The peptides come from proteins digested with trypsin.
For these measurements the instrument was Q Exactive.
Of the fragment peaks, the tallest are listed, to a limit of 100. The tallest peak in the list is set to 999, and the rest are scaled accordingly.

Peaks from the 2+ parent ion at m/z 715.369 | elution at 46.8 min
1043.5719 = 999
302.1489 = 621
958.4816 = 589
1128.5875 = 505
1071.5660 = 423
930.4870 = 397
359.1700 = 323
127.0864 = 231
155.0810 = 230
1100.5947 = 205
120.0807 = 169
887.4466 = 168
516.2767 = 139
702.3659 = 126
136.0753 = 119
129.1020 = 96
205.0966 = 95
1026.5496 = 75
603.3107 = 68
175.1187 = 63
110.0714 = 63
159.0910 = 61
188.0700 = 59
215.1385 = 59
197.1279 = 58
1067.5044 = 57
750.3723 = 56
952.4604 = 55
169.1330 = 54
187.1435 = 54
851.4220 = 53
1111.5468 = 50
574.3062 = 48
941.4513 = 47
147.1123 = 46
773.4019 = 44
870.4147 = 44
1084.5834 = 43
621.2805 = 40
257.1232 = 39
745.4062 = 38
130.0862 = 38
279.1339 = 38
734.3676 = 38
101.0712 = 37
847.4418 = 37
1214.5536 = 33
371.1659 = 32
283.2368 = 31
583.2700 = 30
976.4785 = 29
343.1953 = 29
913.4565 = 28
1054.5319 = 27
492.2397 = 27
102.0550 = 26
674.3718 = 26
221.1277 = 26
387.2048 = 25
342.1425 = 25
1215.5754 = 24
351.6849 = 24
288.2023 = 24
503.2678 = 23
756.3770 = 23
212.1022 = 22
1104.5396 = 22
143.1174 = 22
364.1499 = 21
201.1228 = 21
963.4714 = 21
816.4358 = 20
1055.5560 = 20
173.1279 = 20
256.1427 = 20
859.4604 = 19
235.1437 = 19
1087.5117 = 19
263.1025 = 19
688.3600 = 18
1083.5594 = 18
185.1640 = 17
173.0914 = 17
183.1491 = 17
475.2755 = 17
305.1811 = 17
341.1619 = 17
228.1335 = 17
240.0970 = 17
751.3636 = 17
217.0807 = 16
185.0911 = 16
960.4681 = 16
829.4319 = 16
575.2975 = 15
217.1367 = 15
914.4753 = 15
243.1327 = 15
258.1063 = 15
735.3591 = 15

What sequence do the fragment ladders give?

Precursor at m/z 715.369 and 2+, hence neutral mass 1428.723 Da.

With water plus a proton (19.018) as the starting point, the y ladder from the C-terminus reads:
y1 205.0966: +186.0788 = W
y2 302.1489: +97.0523 = P
y3 359.1700: +57.0211 = G
Delta mass, final y ion to intact peptide (MH+): 1070.56 = a gap that this step does not resolve

Reading the b ions from the N-terminus, with a proton (1.007) as the start:
b? 503.2678: +502.2605 = a gap that this step does not resolve
b? 574.3062: +71.0384 = A
b? 702.3659: +128.0597 = Q
b? 773.4019: +71.0360 = A
b? 887.4466: +114.0447 = N
b? 958.4816: +71.0350 = A
b? 1071.5660: +113.0844 = L/I
b? 1128.5875: +57.0215 = G
From the last b ion to the whole peptide (MH+, less water): 283.13 = maybe P + W; order not shown

Sequence with mass gaps: [gap 502.2605]AQANALGPW. Each L may be isoleucine.

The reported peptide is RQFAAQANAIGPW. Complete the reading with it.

502.2605 = RQFA (calculated 502.265)
Whole peptide: calculated 1428.726 Da, measured 1428.723.

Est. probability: 99%
Peak annotations: 101.0712: immonium Q, 120.0807: immonium F, 127.0864: internal GP-CO, 155.0810: internal GP, 159.0910: immonium W, 205.0966: y1, 257.1232: internal ANA, 302.1489: y2, 341.1619: y3-H2O, 351.6849: b6^2, 359.1700: y3, 387.2048: b7^2, 475.2755: a4, 503.2678: b4, 574.3062: b5, 674.3718: a6, 702.3659: b6, 745.4062: a7, 756.3770: b7-NH3, 773.4019: b7, 870.4147: b8-NH3, 887.4466: b8, 930.4870: a9, 941.4513: b9-NH3, 958.4816: b9, 1043.5719: a10, 1054.5319: b10-NH3, 1071.5660: b10, 1100.5947: a11, 1128.5875: b11